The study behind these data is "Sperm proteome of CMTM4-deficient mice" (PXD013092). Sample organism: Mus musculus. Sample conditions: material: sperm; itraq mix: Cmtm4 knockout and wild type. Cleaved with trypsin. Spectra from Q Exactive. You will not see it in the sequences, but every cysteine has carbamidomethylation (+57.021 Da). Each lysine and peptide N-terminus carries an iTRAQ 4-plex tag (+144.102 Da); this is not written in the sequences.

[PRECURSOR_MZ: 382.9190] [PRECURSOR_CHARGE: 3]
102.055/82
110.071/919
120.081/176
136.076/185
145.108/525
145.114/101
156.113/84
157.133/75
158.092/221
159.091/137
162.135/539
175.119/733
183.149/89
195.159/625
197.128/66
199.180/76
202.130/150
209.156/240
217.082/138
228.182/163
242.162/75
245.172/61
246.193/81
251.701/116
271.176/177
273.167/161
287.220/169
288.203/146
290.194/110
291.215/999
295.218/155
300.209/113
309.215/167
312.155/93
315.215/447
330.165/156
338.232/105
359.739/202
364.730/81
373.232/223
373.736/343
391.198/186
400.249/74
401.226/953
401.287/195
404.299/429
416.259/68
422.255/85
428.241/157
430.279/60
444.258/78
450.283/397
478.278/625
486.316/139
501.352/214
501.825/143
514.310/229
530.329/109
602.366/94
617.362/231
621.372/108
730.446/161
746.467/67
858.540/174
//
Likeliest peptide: KLSELLR (likely); else KLSELIR (unlikely)
Mass alone cannot separate the I and L versions.
Observed mass: 1145.735 Da
Fragment annotation, assuming the first:
| m/z | ion |
|---|---|
| 102.055 | immonium E |
| 145.108 | tag ion |
| 158.092 | y1-NH3+ |
| 175.119 | y1+ |
| 209.156 | b1++ |
| 271.176 | y2-NH3+ |
| 288.203 | y2+ |
| 300.209 | b3-H2O++ |
| 309.215 | b3++ |
| 312.155 | internal LSE-H2O |
| 330.165 | internal LSE |
| 364.730 | b4-H2O++ |
| 373.736 | b4++ |
| 401.287 | y3+ |
| 430.279 | b5++ |
| 530.329 | y4+ |
| 617.362 | y5+ |
| 730.446 | y6+ |
| 746.467 | b4+ |